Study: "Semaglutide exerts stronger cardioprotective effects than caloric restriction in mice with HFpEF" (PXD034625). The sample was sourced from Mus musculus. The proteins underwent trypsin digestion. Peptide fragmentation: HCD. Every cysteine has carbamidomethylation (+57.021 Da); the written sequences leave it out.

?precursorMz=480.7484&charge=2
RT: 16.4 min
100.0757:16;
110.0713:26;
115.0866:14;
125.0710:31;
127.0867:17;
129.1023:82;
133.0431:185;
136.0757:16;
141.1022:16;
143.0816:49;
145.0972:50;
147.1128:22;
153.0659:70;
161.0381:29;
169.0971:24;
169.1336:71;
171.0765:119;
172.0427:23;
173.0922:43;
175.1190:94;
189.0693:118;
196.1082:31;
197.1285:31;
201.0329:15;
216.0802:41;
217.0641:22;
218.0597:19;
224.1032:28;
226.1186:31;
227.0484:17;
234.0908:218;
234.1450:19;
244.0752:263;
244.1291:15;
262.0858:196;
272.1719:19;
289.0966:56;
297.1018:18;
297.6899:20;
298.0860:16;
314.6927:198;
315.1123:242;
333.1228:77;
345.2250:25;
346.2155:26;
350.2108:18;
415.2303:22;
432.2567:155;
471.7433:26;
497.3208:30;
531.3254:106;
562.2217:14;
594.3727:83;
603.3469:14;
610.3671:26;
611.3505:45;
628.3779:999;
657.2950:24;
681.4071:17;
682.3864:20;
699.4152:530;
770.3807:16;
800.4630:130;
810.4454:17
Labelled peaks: y1+ +R 175.1190, y3+ +GL 345.2250, y4+ +S 432.2567, y5+ +V 531.3254, y6+ +P 628.3779, y6++ 314.6927, y7+ +A 699.4152, y7++ 350.2108, y8+ +T 800.4630, b2+ +CT 262.0858, b3+ +A 333.1228, y4-NH3+ 415.2303, y6-H2O+ 610.3671, y6-NH3+ 611.3505, y7-H2O+ 681.4071, y7-NH3+ 682.3864, b2-H2O+ 244.0752, b3-H2O+ 315.1123, a1+ 133.0431, a2+ 234.0908, prec-H2O++ 471.7433, int AP-CO 141.1022, int TA-CO 145.0972, int AP 169.0971, int PV-CO 169.1336, int TA 173.0922, int PV 197.1285, int VSG-H2O 226.1186, int VSG 244.1291
Likeliest peptide: CTAPVSGLR 0.99
Mass error: -3.7 ppm | Intensity explained: 77% | Backbone bonds with an ion: 7 of 8 | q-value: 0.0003 | Species: Mus musculus | Precursor neutral mass: 959.482 Da | Residues the ladder does not order: G7-L8